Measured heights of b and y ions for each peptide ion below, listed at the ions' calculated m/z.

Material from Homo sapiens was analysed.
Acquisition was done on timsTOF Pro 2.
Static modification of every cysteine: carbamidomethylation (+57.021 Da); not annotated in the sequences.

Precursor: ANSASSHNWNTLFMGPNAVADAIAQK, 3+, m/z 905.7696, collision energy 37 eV
346.208=458 y3
535.226=496 b10(2+)
549.301=999 y11(2+)
585.750=75 b11(2+)
642.292=541 b12(2+)
715.826=593 b13(2+)
716.394=443 y7
716.866=421 y14(2+)
815.462=368 y8
886.499=293 y9
950.923=608 b18(2+)
955.402=390 b9
1097.595=330 y11
1154.616=413 y12
1170.492=68 b11
1283.576=473 b12
1322.632=330 y25(2+)

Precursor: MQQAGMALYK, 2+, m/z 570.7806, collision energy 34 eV
260.106=999 b2
310.176=233 y2
388.165=45 b3
423.260=180 y3
459.202=213 b4
494.297=262 y4
625.338=192 y5
682.359=225 y6
718.301=311 b7
753.396=233 y7
831.385=176 b8
881.455=180 y8
1009.514=197 y9

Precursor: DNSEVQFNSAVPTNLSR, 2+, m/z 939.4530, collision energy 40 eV
262.151=581 y2
317.109=432 b3
375.235=383 y3
446.152=694 b4
489.278=482 y4
545.220=453 b5
590.326=666 y5
673.279=517 b6
687.378=999 y6
786.447=900 y7
820.347=326 b7
857.484=354 y8
934.390=340 b8
944.516=64 y9
1021.422=383 b9
1058.559=305 y10
1092.459=198 b10
1191.528=262 b11
1205.627=383 y11
1288.580=156 b12
1333.686=475 y12
1432.754=177 y13

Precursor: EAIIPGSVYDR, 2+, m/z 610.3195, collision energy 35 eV
314.171=235 b3
427.255=654 b4
639.310=705 y5
696.331=242 y6
793.384=999 y7
906.468=228 y8

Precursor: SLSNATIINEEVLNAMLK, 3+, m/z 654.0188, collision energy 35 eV
462.274=555 y4
574.283=666 b6
576.317=454 y5
689.401=242 y6
788.470=999 y7
880.467=212 y16(2+)

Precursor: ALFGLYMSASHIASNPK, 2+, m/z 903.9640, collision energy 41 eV
332.197=699 b3
358.208=162 y3
389.218=799 b4
445.241=774 y4
502.302=562 b5
516.278=674 y5
665.366=999 b6
853.453=462 y8
883.438=687 b8
924.490=524 y9
1011.522=874 y10
1041.507=512 b10
1142.562=562 y11
1305.626=150 y12

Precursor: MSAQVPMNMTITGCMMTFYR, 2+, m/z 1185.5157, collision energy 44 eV
418.175=949 b4
517.244=999 b5
586.298=666 y4
848.379=150 y6
990.421=833 b9
1091.468=216 b10
1204.552=882 b11
1279.563=416 y10
1380.611=400 y11
1511.651=899 y12

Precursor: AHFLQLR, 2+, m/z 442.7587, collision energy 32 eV
356.172=166 b3
416.262=292 y3
529.346=441 y4
597.314=297 b5
676.414=999 y5
813.473=122 y6

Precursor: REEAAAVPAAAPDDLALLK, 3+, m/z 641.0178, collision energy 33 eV
412.717=406 b8(2+)
442.758=361 y8(2+)
486.231=354 b4
557.268=232 b5
557.402=290 y5
597.840=522 y12(2+)
625.312=271 b13(2+)
628.305=877 b6
672.429=161 y6
727.373=999 b7
787.456=284 y7
884.509=503 y8
895.463=361 b9
955.546=393 y9
966.500=606 b10
1026.583=342 y10
1037.537=322 b11
1097.620=77 y11
1194.673=451 y12
1293.741=200 y13

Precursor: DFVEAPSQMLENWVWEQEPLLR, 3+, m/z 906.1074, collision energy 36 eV
263.103=609 b2
362.171=390 b3
401.287=287 y3
442.745=561 y7(2+)
491.214=513 b4
498.340=602 y4
535.785=287 y8(2+)
562.251=588 b5
585.319=329 y9(2+)
627.382=999 y5
755.441=417 y6
856.444=513 y13(2+)
874.394=253 b8
884.484=472 y7
921.964=410 y14(2+)
1005.435=274 b9
1070.563=773 y8
1078.036=691 y17(2+)
1113.554=472 y18(2+)
1169.631=62 y9
1247.561=301 b11
1361.604=301 b12
1547.683=404 b13

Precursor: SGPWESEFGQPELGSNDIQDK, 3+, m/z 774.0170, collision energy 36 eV
495.249=536 y9(2+)
503.282=736 y4
559.770=854 y10(2+)
773.310=854 b7
774.370=999 y14(2+)
882.408=300 y16(2+)
920.378=354 b8
977.400=400 b9
1039.969=754 y18(2+)
1118.532=300 y10
1202.511=481 b11

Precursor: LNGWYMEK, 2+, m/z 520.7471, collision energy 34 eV
407.196=999 y3
570.259=975 y4
756.339=305 y5
813.360=451 y6
894.381=305 b7
927.403=134 y7